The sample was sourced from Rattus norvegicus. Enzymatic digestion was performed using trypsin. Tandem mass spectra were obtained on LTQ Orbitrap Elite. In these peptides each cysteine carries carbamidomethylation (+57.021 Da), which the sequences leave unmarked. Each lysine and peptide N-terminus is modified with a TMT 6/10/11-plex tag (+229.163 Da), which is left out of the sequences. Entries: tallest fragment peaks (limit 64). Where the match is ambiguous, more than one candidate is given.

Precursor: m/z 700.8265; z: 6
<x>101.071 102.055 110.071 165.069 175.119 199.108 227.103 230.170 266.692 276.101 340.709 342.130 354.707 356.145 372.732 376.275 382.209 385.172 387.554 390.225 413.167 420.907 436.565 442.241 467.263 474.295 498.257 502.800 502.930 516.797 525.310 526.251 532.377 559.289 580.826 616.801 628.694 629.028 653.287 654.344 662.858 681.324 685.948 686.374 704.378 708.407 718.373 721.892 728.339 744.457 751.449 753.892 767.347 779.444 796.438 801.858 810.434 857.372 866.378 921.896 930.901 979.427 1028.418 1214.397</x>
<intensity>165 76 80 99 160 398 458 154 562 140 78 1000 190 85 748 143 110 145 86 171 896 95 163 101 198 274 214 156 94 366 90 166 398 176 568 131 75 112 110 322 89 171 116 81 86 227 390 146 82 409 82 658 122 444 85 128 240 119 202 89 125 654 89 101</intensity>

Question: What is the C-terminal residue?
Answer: Residue: arginine (R).

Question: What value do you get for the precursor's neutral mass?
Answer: Evaluating 6 × (m/z − 1.00728) gives 4198.915 Da.

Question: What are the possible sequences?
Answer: MLPHAPGVQM[Oxidation]QAIPEDAIPEES[Phospho]GDEDEEDPDKR, 0.99

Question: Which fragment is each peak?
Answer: 175.119 y1; 532.377 y2; 266.692 y2^2; 744.457 y4; 372.732 y4^2; 559.289 y7^2; 616.801 y8^2; 681.324 y9^2; 767.347 y11^2; 1028.418 y15^2; 685.948 y15^3; 474.295 b2; 708.407 b4; 354.707 b4^2; 779.444 b5; 390.225 b5^2; 467.263 b7^2; 516.797 b8^2; 580.826 b9^2; 654.344 b10^2; 718.373 b11^2; 753.892 b12^2; 810.434 b13^2; 801.858 y12-98^2; 866.378 y13-98^2; 930.901 y14-98^2; 979.427 y15-98^2; 751.449 a5; 199.108 int PE-28; 227.103 int PE; 276.101 int QM[Oxidation]; 342.130 int PED; 356.145 int PEE; 382.209 int PGVQ; 413.167 int PEDA; 526.251 int PEDAI; 101.071 imm. Q; 102.055 imm. E; 110.071 imm. H; 230.170 whole tag